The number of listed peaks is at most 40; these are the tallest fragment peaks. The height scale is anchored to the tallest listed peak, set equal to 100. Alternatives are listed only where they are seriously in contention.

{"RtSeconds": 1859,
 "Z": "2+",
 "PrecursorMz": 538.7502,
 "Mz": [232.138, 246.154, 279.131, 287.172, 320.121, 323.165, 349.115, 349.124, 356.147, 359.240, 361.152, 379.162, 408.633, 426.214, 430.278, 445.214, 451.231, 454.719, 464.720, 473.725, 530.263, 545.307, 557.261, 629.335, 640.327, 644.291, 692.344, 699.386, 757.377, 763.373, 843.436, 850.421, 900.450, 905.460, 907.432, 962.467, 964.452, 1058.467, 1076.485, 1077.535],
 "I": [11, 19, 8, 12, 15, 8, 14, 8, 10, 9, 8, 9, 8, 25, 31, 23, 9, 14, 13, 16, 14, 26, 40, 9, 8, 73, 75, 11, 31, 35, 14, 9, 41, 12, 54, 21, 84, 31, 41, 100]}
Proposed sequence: DGFISMGHGR (99%)
Mods: none; Calculated monoisotopic mass: 1075.4869 Da; Precursor mass error: -1.0 ppm; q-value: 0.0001; Neutral mass: 1075.486 Da; Residues the ladder does not order: D1-F3, G7-H8, G9-R10
Marked peaks: 644.291 -> y6, 1076.485 -> p, 557.261 -> y5, 757.377 -> y7, 426.214 -> y4, 320.121 -> b3, 232.138 -> y2, 279.131 -> y5^2

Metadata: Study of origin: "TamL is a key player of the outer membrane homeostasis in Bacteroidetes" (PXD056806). The sample is from Flavobacterium johnsoniae. Sample conditions: medium: CYE medium. Proteins were proteolysed with trypsin. The instrument in this experiment was timsTOF Pro.